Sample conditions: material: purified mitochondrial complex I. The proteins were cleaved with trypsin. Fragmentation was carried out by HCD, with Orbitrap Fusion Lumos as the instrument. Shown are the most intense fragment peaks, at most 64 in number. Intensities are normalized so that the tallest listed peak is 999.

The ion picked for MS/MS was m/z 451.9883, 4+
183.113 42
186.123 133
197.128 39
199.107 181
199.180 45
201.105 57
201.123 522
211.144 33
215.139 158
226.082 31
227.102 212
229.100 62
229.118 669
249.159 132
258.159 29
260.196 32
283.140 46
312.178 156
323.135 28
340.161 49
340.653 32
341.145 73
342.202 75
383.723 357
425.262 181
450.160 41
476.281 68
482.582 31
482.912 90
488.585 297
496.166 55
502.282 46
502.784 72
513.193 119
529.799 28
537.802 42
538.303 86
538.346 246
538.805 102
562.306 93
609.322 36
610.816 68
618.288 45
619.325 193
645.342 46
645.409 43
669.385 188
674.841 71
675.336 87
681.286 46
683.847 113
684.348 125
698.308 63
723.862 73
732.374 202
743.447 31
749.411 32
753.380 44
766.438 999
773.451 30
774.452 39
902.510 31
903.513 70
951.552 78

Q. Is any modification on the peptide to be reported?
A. Yes. Present: deamidation on N8.

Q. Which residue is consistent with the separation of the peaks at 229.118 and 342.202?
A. Between the peaks lies a gap of 113.084, matching leucine or isoleucine (L/I), for which the residue mass is 113.084.

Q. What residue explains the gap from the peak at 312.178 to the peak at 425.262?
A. The two peaks differ by 113.084; this matches leucine or isoleucine (L/I), residue mass 113.084.

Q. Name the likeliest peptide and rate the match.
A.
* VEIPENGN(+0.98)GKPMLIHR [90%]
* VEIPEN(+0.98)GNGKPMLIHR [5%]
The doubt is over which residue is modified.

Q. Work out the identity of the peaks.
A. {"internal GK": 186.123, "internal PE-CO": 199.107, "internal PM-CO": 201.105, "a2": 201.123, "internal IP": 211.144, "internal PE": 227.102, "internal PM": 229.100, "b2": 229.118, "y2": 312.178, "internal PEN-H2O": 323.135, "internal PEN": 341.145, "b3": 342.202, "y6++": 383.723, "y3": 425.262, "y8++": 476.281, "y13+++": 488.585, "internal PENGN(+0.98)": 513.193, "y4": 538.346, "y10++": 562.306, "y11-NH3++": 610.816, "y11++": 619.325, "y5": 669.385, "y12-H2O++": 674.841, "y12-NH3++": 675.336, "y12++": 683.847, "y12++ 13C": 684.348, "y13-NH3++": 723.862, "y13++": 732.374, "y6-NH3": 749.411, "y6": 766.438, "y8": 951.552}

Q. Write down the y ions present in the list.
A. y2, y3, y4, y5, y6, y8, y10, y11, y12 and y13.

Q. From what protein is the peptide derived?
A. Dihydrolipoamide acetyltransferase component of pyruvate dehydrogenase complex (CTHT_0009610, G0S0D3, Chaetomium thermophilum), residues 350 to 365.